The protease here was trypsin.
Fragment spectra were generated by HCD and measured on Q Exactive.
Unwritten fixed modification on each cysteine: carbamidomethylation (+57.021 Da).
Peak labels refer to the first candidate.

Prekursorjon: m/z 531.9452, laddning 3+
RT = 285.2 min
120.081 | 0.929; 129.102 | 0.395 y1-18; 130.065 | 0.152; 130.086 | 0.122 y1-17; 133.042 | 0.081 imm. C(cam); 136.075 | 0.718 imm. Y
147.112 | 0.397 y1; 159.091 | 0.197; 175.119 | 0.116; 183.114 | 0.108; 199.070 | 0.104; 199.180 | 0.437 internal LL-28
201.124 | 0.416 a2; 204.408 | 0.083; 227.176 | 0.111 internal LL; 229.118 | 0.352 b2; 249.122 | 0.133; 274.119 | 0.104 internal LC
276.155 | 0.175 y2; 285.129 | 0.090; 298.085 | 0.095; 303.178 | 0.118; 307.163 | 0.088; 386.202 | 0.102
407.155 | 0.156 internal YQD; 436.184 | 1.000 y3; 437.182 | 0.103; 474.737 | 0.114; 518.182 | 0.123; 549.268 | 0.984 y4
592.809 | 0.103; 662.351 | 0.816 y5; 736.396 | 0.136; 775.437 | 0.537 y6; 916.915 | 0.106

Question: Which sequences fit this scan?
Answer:
1. VEYQDALLLLCEK 99%

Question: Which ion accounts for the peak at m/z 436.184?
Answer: The peak at m/z 436.184 comes from y3, that is, the last 3 residues (CEK), charge 1+.

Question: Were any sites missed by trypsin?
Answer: Zero missed sites.

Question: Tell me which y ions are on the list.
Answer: y1, y2, y3, y4, y5 and y6.

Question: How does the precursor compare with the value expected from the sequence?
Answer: Since the calculated m/z is 531.9446, the error works out to +1.1 ppm.